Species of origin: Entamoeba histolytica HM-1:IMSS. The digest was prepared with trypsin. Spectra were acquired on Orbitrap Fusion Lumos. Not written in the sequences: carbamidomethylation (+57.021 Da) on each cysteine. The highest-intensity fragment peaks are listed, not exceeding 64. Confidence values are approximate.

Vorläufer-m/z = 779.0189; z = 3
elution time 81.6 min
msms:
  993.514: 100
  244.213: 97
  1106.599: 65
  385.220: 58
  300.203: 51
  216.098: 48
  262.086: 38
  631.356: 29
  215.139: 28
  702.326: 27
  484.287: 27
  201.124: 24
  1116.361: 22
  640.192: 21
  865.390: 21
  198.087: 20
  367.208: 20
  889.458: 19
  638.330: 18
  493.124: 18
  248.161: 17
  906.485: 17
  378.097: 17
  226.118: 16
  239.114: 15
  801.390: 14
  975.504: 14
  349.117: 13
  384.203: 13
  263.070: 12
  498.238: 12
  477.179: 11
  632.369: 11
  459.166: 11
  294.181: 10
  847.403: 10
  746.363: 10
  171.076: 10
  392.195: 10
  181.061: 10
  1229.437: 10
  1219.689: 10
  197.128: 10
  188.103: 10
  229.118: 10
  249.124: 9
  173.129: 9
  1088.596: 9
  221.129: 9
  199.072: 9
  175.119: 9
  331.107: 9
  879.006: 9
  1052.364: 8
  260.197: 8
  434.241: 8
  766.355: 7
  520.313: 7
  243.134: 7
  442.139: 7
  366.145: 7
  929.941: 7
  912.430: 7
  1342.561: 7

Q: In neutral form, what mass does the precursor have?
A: Subtract 1.00728 from the m/z and multiply the result by 3: 2334.035 Da.

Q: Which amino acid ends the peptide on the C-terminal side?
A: The residue is lysine (K).

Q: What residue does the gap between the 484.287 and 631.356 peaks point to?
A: The difference is 147.069, which corresponds to phenylalanine (F), residue mass 147.068.

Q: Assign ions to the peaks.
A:
* 173.129 = int(LS-CO)
* 188.103 = int(SQ-CO)
* 198.087 = b3-CH4SO
* 201.124 = int(LS)
* 216.098 = int(SQ)
* 229.118 = int(DI)
* 239.114 = int(HT)
* 248.161 = y2
* 262.086 = b3
* 263.070 = int(DM(+15.99))
* 331.107 = b4-H2O
* 349.117 = b4
* 367.208 = y3-H2O
* 378.097 = int(DM(+15.99)D)
* 384.203 = int(FVH)
* 385.220 = y3
* 459.166 = b5-H2O
* 477.179 = b5
* 484.287 = y4
* 493.124 = int(DM(+15.99)DD)
* 631.356 = y5
* 847.403 = y14-H2O^2
* 889.458 = y7-NH3
* 906.485 = y7
* 929.941 = y15^2
* 975.504 = y8-H2O
* 993.514 = y8
* 1052.364 = b10-CH4SO
* 1088.596 = y9-H2O
* 1106.599 = y9
* 1116.361 = b10
* 1219.689 = y10
* 1229.437 = b11

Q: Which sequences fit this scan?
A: GGM(+15.99)SQFDM(+15.99)DDILSQFFVHTK, probability 0.99

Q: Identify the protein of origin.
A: DnaJ family protein (EHI_151260, C4LSG9), residues 78 to 97.

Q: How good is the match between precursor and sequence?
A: Calculated m/z 779.0172 implies an error of +2.2 ppm.